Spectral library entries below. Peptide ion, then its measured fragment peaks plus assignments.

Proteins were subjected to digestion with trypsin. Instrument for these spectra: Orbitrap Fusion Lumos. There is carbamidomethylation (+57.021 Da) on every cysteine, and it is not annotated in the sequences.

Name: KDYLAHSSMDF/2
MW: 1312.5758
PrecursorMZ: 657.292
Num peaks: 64
104.053 100 Imm-M
110.071 260 Imm-H
120.081 261 Imm-F
129.102 515
136.076 76 Imm-Y
166.086 269 y1
175.119 101
209.106 102
215.139 388
219.080 60 internal SM
225.098 104 internal HS
226.118 128 b2-H2O
227.101 88 b2-NH3
235.107 70
243.134 280
244.129 183 b2
247.074 140 internal MD
263.101 63 y2-H2O
281.112 334 y2
334.107 80 internal SMD
392.179 64 internal DYL
407.194 72 b3
413.204 60
421.137 90 internal SSMD
433.709 78
492.219 249
558.197 185
565.751 58 b10-H2O 2+
572.279 109
591.314 168 b5
600.277 115
629.233 140
655.283 311
687.310 88
700.378 127 a6
705.262 63 y6-H2O
711.346 62 b6-NH3
723.275 258 y6
728.371 444 b6
742.317 56
752.294 59
756.327 77
769.328 519
794.310 145 y7
797.391 156 b7-H2O
815.402 208 b7
849.390 70
857.412 58
867.400 188
882.412 365
884.426 367 b8-H2O
902.437 254 b8
905.384 243
957.479 111
983.464 198
1020.405 197
1033.483 61 b9
1034.474 73
1052.463 75
1070.487 999
1131.477 188 b10-NH3
1148.501 452 b10
1185.484 175 y10
1199.542 117
Assignment confidence: firm

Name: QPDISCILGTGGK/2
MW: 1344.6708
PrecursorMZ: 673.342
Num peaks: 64
120.081 180
129.102 103 y1-H2O
147.112 72 y1
157.097 102
159.091 101
167.081 66
173.128 46
175.119 105
181.097 52
183.113 186
185.092 133
201.123 285
204.134 86 y2
208.108 90 b2-H2O
209.092 159 b2-NH3
213.086 48
221.095 100
231.080 52
238.118 45
249.090 313
261.153 259 y3
324.118 147 b3-NH3
362.203 144 y4
371.156 116
378.131 78
409.208 273
419.224 375 y5
437.204 109 b4-NH3
442.191 80
447.154 54
462.268 105
524.236 104 b5-NH3
527.254 48
532.310 266 y6
549.298 428
585.310 109
645.392 109 y7
696.367 669
766.381 76
768.373 69
796.363 131 b7-H2O
805.422 198 y8
830.383 104
839.402 137
865.447 61
874.439 63 y9-H2O
882.445 434
892.453 587 y9
909.451 60 b8-H2O
951.462 56
966.474 92 b9-H2O
969.477 754
1067.514 51 b10-H2O
1080.509 89
1098.520 437
1120.565 103 y11
1181.560 149 b12-H2O
1199.561 144 b12
1209.550 99
1241.612 89
1305.610 79
1309.660 93
1327.665 999
1470.591 49
Assignment confidence: firm

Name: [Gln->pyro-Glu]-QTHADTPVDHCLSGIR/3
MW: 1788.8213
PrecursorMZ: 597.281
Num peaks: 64
110.071 455 Imm-H
136.074 26
158.092 26 y1-NH3
169.132 30 internal PV-CO
171.113 25 internal GI
175.118 101 y1
178.189 35
185.090 24 a2
185.128 46
197.127 25 internal PV
209.103 28 internal HA
225.095 32 internal DH-CO
253.092 25 internal DH
288.111 23
298.209 28
306.119 34
312.153 59 internal PVD
322.151 104 a3
332.133 64 b3-H2O
344.128 23
345.221 52 y3
350.145 251 b3
393.184 58 a4
413.126 28
421.181 115 b4
432.256 186 y4
442.637 22
470.223 24 y8-H2O 2+
479.234 96 y8 2+
505.821 46
506.256 40
520.917 28
527.259 24
533.281 282
534.236 26 b10-H2O 2+
536.209 212 b5
545.340 267 y5
549.761 52
551.747 64
619.242 78 b6-H2O
623.244 61 b11 2+
637.255 280 b6
656.401 38
705.370 506 y6
720.411 29
720.849 134 y13 2+
722.435 26
826.507 50
833.373 30 b8
842.428 498 y7
897.538 41
948.395 169 b9
957.452 260 y8
1085.460 99 b10
1153.561 64
1153.577 402 y10
1217.488 112
1254.620 169 y11
1351.625 91 y12-H2O
1369.641 121 y12
1422.664 81 y13-H2O
1577.730 170 y14
1771.797 129
1789.819 999 parent
Assignment confidence: firm

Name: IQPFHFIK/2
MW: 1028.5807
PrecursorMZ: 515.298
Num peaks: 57
101.070 12 Imm-Q
110.071 92 Imm-H
120.081 17 Imm-F
129.102 43 y1-H2O
130.086 35 y1-NH3
131.118 290
133.043 12
147.112 64 y1
173.092 11
173.128 10
201.123 36
208.096 66
209.128 11
214.154 28 a2
215.139 12
217.133 20 internal PF-CO
225.123 162 b2-NH3
226.122 20
226.154 16
242.149 204 b2
245.128 11 internal PF
254.149 36
257.140 15 internal FH-CO
260.195 31 y2
285.134 101 internal FH
289.160 17
313.127 18
331.165 11
344.142 22
354.192 13
380.202 26
382.186 193 internal PFH
398.212 53
407.265 62 y3
416.221 17
432.204 17 internal FHF
449.748 61
460.197 133
493.218 12
497.770 14
501.261 82
526.314 14 y4-H2O
529.255 302 internal PFHF
544.323 145 y4
573.283 36
614.336 84
624.331 11
639.303 10
640.294 14
642.338 215 internal PFHFI
660.351 15
691.391 70 y5
701.377 13
770.426 28
775.353 27
788.443 999 y6
899.476 181 y7-NH3
Assignment confidence: firm